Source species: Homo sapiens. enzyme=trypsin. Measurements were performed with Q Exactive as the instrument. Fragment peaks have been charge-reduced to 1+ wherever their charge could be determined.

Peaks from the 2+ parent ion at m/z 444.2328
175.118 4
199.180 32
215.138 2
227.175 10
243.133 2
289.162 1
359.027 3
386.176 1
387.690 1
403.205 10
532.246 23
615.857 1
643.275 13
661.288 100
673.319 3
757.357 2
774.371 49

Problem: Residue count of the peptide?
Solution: Length: 7 residues.

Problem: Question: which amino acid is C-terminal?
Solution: R, that is, arginine.

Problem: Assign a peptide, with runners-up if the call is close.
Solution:
1. ILEENNR, 99%

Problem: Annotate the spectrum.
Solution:
| m/z | ion |
|---|---|
| 175.118 | y1 |
| 199.180 | a2 |
| 215.138 | int. LE-CO |
| 227.175 | b2 |
| 243.133 | int. LE |
| 289.162 | y2 |
| 386.176 | y3-NH3 |
| 387.690 | y6++ |
| 403.205 | y3 |
| 532.246 | y4 |
| 643.275 | y5-H2O |
| 661.288 | y5 |
| 774.371 | y6 |

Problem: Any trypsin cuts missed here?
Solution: No site was missed.

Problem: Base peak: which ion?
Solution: Assignment for m/z 661.288: y5, i.e. the last 5 residues (EENNR), charge 1+.